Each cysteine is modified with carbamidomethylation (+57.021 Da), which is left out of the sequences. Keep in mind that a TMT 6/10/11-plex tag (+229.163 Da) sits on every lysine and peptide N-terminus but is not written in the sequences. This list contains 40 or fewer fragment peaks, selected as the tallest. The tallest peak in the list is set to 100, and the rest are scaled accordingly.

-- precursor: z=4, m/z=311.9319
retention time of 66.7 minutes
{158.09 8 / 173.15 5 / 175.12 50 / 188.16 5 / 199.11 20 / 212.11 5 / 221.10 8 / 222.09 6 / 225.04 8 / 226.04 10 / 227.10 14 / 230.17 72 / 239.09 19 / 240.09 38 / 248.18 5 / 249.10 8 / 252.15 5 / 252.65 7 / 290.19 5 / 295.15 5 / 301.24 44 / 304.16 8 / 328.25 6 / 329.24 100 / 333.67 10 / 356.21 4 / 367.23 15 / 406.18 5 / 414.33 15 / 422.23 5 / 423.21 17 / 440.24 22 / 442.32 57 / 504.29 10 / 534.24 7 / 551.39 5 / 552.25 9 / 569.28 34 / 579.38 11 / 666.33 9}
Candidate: VLHPEQHR, high, 99%
Modifications: only the fixed ones
Theoretical neutral mass: 1243.6988 Da
Precursor mass error: -0.3 ppm
Intensity explained: 74%
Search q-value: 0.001
Measured neutral mass: 1243.698 Da
Order not fixed by the main ion series: Q6-H7
Fragment assignments: 158.09 (y1-NH3), 175.12 (y1), 199.11 (internal PE-CO), 212.11 (y3-NH3++), 227.10 (internal PE), 230.17 (tag ion), 290.19 (b3++), 295.15 (y2-NH3), 301.24 (a1), 329.24 (b1), 333.67 (y5++), 414.33 (a2), 422.23 (y3-H2O), 423.21 (y3-NH3), 440.24 (y3), 442.32 (b2), 551.39 (a3), 552.25 (y4-NH3), 569.28 (y4), 579.38 (b3), 666.33 (y5)

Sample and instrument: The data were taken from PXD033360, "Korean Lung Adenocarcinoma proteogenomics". The sample was prepared from Homo sapiens. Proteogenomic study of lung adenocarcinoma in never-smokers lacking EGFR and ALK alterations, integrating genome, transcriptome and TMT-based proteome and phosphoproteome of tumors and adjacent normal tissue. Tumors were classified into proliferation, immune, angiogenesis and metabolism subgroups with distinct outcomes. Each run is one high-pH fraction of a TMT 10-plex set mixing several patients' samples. Recorded for this sample: material: lung tissue; clinical group: never-smoker lung adenocarcinoma without EGFR or ALK alteration; extract: tryptic peptides, high-pH reversed-phase fraction, global proteome; fraction: 15. Proteins were cut into peptides with trypsin. Fragmentation was carried out by HCD, with Q Exactive as the instrument.